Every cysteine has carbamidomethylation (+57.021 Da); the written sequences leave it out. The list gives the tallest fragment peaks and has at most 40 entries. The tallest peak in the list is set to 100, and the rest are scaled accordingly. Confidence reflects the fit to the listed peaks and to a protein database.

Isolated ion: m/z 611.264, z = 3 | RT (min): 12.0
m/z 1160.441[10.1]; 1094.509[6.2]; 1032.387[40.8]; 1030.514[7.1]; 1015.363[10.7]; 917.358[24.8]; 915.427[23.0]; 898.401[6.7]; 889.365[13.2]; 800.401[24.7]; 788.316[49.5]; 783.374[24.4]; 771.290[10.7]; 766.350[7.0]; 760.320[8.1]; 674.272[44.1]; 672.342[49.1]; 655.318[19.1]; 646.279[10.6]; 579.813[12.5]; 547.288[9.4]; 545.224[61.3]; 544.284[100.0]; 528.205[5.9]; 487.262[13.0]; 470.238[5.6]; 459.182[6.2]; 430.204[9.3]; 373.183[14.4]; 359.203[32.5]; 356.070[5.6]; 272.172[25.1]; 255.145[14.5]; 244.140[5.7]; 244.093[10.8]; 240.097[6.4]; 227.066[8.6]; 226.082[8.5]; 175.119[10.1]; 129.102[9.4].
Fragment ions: 544.284: y5, 788.316: b7, 672.342: y6, 674.272: b6, 1032.387: b9, 359.203: y3, 272.172: y2, 917.358: b8, 800.401: y7, 783.374: y7-NH3, 915.427: y8, 655.318: y6-NH3, 255.145: y2-NH3, 373.183: b3, 889.365: a8, 487.262: y4, 244.093: int. EN, 1015.363: b9-NH3, 771.290: b7-NH3, 646.279: a6, 175.119: y1, 1160.441: b10, 430.204: b4, 226.082: int. EN-H2O, 760.320: a7, 898.401: y8-NH3, 459.182: b8++, 528.205: b5-NH3, 244.140: b2, 470.238: y4-NH3
Interpretation: RSEGDENEDQQGQSPR - 99%
Modified residues: none
Share of listed intensity explained: 83%
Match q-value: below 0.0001
Protein match: Methenyltetrahydrofolate synthase domain-containing protein (MEDL_30568, A0A8S3SCC6)
Protein positions: 417-432
Protein's organism: Mytilus edulis
Residues whose order the peaks leave open: R1-S2, D5-E6

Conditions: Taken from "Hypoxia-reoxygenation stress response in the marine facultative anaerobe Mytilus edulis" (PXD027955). Taxon: Mytilus edulis. Proteolysis: trypsin. Mass spectrometer used: Q Exactive.